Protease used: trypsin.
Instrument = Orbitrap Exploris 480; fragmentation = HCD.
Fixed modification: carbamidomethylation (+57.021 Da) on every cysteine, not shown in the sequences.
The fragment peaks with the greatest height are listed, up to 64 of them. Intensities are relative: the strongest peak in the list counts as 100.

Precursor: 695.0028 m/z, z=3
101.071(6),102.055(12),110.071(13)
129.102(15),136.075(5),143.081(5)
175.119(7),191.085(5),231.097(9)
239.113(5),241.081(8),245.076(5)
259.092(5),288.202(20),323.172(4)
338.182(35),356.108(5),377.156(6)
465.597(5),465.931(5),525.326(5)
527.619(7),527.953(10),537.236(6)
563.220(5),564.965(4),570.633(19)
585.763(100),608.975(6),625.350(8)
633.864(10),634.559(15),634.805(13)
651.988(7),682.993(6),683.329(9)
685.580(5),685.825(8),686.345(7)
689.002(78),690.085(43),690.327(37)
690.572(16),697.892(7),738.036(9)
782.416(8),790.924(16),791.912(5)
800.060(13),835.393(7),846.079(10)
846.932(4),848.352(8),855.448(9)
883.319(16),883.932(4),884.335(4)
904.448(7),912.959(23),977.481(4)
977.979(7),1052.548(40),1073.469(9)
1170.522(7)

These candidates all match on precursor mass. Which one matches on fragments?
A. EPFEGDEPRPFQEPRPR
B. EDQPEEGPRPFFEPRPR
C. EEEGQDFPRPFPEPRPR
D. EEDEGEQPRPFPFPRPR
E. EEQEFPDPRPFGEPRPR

It is D, EEDEGEQPRPFPFPRPR. The number of matched b and y ions is 4 for A, 4 for B, 5 for C, 9 for D and 5 for E.

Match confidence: 0.99
Fragment matches:
101.071,Imm-Q
102.055,a1
175.119,y1
231.097,a2
241.081,b2-H2O
259.092,b2
356.108,b3-H2O
525.326,y4
570.633,y14+++
608.975,y15+++
625.350,y10-NH3++
633.864,y10++
651.988,y16+++
689.002,parent-H2O+++
697.892,y11++
782.416,y13-NH3++
790.924,y13++
846.932,y14-NH3++
855.448,y14++
904.448,y15-NH3++
912.959,y15++
977.481,y16++
977.979,y16++ M+1